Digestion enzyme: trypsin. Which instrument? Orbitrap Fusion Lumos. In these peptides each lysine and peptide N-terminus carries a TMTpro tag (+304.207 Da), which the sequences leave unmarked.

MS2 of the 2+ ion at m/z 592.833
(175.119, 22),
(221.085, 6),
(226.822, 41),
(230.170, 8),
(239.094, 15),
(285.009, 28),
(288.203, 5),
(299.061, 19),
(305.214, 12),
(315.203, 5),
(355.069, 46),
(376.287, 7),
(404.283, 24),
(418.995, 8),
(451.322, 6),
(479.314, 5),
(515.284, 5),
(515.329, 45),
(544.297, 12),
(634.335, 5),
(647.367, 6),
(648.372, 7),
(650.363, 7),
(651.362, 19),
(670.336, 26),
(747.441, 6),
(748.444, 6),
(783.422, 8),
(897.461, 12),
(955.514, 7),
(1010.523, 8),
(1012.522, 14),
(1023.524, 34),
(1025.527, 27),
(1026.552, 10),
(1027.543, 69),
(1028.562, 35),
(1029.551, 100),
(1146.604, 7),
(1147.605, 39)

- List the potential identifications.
  1. SYDLNLR, probability 90%

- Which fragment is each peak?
  175.119 y1, 288.203 y2, 305.214 cleaved tag, 515.329 y4, 670.336 b3, 783.422 b4, 897.461 b5